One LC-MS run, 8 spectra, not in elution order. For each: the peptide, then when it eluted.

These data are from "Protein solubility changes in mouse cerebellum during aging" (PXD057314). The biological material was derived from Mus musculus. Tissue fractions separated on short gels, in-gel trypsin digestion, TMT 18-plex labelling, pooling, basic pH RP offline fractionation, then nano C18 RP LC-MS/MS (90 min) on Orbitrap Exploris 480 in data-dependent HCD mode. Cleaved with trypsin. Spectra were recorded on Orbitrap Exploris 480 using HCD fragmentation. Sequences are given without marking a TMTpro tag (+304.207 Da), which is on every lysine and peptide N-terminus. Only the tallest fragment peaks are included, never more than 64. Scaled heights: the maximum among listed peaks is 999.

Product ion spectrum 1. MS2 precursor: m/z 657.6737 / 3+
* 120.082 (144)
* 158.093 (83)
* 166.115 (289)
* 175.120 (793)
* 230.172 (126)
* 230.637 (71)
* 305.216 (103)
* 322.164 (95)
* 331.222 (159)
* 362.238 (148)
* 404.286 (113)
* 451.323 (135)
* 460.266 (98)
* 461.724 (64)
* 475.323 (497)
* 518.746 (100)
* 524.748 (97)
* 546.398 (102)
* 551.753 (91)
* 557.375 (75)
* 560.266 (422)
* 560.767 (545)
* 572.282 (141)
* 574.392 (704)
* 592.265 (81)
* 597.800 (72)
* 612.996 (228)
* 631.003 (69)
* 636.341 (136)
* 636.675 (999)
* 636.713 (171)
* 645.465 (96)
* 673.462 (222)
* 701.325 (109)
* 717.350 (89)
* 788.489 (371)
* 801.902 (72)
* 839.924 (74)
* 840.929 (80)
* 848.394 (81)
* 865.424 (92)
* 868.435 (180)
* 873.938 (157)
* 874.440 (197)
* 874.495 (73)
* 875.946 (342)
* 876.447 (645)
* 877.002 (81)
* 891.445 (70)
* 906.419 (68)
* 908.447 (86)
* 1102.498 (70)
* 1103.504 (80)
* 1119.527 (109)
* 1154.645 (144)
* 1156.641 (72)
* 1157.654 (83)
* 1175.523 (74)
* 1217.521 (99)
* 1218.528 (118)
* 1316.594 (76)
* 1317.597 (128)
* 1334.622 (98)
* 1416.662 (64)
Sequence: GLVVDM(ox)NGFEEERR
Confidence in the match: 0.99
Peak annotations:
120.082,immonium F
158.093,y1-NH3
166.115,y2(2+)
175.120,y1
230.637,y3(2+)
305.216,cleaved tag
331.222,y2
362.238,b1
460.266,y3
461.724,y7(2+)
475.323,b2
518.746,y8(2+)
546.398,a3
560.266,y9-CH4SO(2+)
560.767,y9-CH4SO(2+) 13C
572.282,y4-NH3
574.392,b3
592.265,y9(2+)
636.341,precursor-CH4SO(3+)
645.465,a4
673.462,b4
701.325,y5-NH3
788.489,b5
848.394,y6-NH3
865.424,y6
1119.527,y9-CH4SO
Eluted at 66.9 min

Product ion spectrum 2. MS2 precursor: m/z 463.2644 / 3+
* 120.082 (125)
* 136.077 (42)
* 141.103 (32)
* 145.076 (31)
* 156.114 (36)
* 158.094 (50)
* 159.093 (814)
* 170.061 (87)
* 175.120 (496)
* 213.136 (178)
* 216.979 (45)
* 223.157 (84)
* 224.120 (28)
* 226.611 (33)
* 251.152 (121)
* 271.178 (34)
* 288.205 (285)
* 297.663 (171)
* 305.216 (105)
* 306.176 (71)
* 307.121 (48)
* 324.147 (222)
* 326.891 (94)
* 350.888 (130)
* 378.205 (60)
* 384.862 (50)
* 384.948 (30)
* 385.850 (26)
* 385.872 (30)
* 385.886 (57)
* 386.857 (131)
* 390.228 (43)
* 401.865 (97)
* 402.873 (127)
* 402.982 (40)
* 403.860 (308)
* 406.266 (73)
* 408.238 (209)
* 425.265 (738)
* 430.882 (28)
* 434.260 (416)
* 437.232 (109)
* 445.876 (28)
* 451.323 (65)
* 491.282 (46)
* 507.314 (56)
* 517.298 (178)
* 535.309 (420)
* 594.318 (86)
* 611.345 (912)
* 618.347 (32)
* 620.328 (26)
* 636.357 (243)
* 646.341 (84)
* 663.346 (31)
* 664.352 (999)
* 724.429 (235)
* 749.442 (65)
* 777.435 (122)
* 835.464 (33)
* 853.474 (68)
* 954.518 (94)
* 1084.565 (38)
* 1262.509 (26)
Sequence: ETEIWHLR
Confidence in the match: 0.99
Peak annotations:
158.094,y1-NH3
159.093,immonium W
175.120,y1
213.136,y3(2+)
223.157,int. HL-CO
251.152,int. HL
271.178,y2-NH3
288.205,y2
297.663,y4-NH3(2+)
305.216,cleaved tag
306.176,y4(2+)
324.147,int. WH
406.266,a1
408.238,y3-NH3
425.265,y3
434.260,b1
437.232,int. IWH
507.314,a2
517.298,b2-H2O
535.309,b2
594.318,y4-NH3
611.345,y4
636.357,a3
646.341,b3-H2O
664.352,b3
724.429,y5
749.442,a4
777.435,b4
835.464,y6-H2O
853.474,y6
954.518,y7
Eluted at 71.3 min

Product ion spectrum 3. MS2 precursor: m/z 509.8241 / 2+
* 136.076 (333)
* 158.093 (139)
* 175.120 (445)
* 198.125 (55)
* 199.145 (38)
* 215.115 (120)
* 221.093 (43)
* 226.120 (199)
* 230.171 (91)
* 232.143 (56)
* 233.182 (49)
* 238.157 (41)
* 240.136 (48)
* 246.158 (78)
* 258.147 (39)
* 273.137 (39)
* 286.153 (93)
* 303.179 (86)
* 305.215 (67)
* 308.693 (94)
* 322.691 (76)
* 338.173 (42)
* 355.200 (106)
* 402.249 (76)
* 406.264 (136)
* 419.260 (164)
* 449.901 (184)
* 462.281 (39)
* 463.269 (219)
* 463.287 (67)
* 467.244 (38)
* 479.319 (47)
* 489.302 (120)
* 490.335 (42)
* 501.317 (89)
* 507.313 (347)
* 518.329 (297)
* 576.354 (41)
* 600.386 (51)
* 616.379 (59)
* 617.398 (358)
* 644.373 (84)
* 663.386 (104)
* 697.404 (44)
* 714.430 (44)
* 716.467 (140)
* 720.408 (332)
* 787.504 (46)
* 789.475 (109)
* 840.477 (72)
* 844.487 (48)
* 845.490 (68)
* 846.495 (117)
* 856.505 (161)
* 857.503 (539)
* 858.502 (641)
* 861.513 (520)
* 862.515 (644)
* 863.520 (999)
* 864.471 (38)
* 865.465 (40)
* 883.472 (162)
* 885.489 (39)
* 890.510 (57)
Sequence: NVVVAGR
Confidence in the match: 0.99
Peak annotations:
158.093,y1-NH3
175.120,y1
215.115,y2-NH3
232.143,y2
286.153,y3-NH3
303.179,y3
305.215,cleaved tag
402.249,y4
419.260,b1
490.335,a2
501.317,y5
518.329,b2
600.386,y6
617.398,b3
716.467,b4
787.504,b5
Eluted at 30.0 min

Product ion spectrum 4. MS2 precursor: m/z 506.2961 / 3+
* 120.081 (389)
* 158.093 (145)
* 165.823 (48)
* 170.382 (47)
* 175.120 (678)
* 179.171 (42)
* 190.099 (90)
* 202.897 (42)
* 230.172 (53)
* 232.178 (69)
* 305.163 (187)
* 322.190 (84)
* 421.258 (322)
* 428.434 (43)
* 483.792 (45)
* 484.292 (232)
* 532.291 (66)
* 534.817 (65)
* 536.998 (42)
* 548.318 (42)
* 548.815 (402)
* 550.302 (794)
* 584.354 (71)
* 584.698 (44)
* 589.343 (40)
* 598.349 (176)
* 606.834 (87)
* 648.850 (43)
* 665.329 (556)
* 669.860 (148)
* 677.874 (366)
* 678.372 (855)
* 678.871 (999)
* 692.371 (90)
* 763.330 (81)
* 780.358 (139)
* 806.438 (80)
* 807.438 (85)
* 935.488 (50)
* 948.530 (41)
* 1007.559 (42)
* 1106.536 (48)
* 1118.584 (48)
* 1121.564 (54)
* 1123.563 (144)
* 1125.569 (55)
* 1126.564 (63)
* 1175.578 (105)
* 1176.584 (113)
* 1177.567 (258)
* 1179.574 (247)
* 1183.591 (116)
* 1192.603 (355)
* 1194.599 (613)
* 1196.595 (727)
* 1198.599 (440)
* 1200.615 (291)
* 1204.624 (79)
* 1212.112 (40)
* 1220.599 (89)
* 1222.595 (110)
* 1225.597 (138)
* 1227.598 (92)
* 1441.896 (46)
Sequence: KDDEVFR
Confidence in the match: 0.99
Peak annotations:
120.081,immonium F
158.093,y1-NH3
175.120,y1
305.163,y2-NH3
322.190,y2
421.258,y3
484.292,b3(2+)
532.291,y4-H2O
548.815,b4(2+)
550.302,y4
589.343,b5-H2O(2+)
598.349,b5(2+)
665.329,y5
763.330,y6-NH3
780.358,y6
Eluted at 47.8 min

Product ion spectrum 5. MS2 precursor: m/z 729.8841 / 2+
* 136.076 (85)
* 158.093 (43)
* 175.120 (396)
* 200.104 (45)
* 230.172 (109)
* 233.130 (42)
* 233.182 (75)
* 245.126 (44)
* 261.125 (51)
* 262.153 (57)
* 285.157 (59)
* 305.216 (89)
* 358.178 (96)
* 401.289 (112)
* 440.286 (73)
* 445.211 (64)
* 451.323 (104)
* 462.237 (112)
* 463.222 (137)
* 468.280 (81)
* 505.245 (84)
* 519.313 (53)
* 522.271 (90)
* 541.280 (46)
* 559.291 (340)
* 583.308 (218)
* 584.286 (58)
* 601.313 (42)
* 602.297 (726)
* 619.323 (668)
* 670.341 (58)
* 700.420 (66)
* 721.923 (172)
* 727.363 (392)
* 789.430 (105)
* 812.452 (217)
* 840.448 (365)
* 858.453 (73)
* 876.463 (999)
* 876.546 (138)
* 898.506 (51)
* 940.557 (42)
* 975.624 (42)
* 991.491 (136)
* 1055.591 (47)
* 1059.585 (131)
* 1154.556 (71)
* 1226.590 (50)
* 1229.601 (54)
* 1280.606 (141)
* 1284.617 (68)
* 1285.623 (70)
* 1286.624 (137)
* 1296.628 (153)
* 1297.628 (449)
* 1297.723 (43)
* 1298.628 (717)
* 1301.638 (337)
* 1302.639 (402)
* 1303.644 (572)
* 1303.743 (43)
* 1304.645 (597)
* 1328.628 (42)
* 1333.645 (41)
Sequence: YDSGIPPYSR
Confidence in the match: 0.99
Peak annotations:
136.076,immonium Y
158.093,y1-NH3
175.120,y1
233.130,int. PY-CO
245.126,y2-NH3
261.125,int. PY
262.153,y2
305.216,cleaved tag
358.178,int. PPY
440.286,a1
445.211,int. PPYS
468.280,b1
505.245,y4-NH3
522.271,y4
583.308,b2
601.313,y5-H2O
602.297,y5-NH3
619.323,y5
670.341,b3
727.363,b4
789.430,y7
812.452,a5
840.448,b5
858.453,y8-H2O
876.463,y8
991.491,y9
Eluted at 63.7 min

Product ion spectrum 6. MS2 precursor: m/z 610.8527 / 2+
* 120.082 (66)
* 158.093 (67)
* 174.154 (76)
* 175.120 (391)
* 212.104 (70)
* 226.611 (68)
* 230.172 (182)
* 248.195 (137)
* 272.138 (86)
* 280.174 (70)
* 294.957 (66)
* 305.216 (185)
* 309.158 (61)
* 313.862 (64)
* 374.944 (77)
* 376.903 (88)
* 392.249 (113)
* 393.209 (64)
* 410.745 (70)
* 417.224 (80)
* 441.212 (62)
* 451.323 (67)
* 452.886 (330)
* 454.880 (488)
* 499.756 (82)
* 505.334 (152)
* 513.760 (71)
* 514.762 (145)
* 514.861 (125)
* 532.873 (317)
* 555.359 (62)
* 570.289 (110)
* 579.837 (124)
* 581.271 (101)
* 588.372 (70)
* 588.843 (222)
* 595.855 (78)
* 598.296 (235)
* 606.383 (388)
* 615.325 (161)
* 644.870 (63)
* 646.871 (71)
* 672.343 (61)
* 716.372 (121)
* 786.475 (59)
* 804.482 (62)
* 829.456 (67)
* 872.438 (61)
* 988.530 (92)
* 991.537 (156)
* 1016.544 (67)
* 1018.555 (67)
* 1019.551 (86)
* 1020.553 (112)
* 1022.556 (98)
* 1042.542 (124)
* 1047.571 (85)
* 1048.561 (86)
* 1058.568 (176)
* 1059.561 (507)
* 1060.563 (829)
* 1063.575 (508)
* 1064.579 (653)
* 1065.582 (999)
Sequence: SLTPTQNR
Confidence in the match: 0.98
Peak annotations:
158.093,y1-NH3
175.120,y1
272.138,y2-NH3
305.216,cleaved tag
392.249,b1
417.224,y3
505.334,b2
588.372,b3-H2O
598.296,y5-NH3
606.383,b3
615.325,y5
716.372,y6
786.475,b5-H2O
804.482,b5
829.456,y7
Eluted at 24.9 min

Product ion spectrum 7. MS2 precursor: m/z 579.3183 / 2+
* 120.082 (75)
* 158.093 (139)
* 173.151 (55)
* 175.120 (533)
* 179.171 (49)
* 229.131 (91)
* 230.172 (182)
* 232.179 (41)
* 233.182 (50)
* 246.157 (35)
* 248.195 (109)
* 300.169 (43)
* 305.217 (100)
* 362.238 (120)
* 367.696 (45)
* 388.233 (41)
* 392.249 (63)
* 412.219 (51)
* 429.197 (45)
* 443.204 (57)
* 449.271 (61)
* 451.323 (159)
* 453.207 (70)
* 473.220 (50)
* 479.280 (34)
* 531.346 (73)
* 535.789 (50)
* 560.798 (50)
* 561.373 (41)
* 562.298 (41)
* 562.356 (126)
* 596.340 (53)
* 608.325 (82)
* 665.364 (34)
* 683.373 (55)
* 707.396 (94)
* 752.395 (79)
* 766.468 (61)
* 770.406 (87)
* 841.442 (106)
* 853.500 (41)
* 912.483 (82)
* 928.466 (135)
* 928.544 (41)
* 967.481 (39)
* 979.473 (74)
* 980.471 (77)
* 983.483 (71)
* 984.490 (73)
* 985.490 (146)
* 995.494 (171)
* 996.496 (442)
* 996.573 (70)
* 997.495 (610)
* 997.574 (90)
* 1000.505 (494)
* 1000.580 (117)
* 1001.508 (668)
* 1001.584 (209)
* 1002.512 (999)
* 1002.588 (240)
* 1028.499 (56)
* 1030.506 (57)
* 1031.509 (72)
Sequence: GSFSSAAAR
Confidence in the match: 0.99
Peak annotations:
120.082,immonium F
158.093,y1-NH3
175.120,y1
229.131,y2-NH3
246.157,y2
300.169,y3-NH3
305.217,cleaved tag
362.238,b1
388.233,y4
449.271,b2
562.298,y6
596.340,b3
665.364,b4-H2O
683.373,b4
752.395,b5-H2O
770.406,b5
841.442,b6
912.483,b7
Eluted at 24.7 min

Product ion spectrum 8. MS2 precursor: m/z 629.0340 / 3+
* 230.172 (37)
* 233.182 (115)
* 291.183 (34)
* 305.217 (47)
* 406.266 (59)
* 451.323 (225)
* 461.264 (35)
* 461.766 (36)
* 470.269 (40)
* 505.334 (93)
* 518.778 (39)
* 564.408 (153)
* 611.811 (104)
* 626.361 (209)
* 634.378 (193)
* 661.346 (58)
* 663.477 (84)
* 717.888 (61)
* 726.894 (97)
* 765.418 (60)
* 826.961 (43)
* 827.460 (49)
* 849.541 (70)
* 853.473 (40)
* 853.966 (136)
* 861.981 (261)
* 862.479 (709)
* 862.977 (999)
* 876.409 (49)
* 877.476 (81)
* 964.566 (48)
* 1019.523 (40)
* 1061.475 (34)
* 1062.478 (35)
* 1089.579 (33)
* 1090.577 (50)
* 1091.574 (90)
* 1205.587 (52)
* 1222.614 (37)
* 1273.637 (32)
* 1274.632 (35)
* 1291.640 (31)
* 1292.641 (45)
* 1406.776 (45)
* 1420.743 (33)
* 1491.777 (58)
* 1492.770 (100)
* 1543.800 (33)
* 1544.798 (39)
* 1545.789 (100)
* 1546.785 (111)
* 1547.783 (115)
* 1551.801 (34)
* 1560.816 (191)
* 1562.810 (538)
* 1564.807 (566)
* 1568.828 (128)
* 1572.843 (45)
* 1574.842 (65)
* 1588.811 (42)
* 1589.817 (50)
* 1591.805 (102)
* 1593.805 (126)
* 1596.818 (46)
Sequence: TVEMRDGEVIK
Confidence in the match: 0.99
Peak annotations:
305.217,cleaved tag
406.266,b1
451.323,y1
461.264,b5(2+)
461.766,b5(2+) 13C
505.334,b2
518.778,b6(2+)
564.408,y2
611.811,b8(2+)
626.361,y8(2+)
634.378,b3
661.346,b9(2+)
663.477,y3
717.888,b10(2+)
765.418,b4
849.541,y5
964.566,y6
1019.523,b6-NH3
1205.587,b8-NH3
1222.614,b8
Eluted at 69.5 min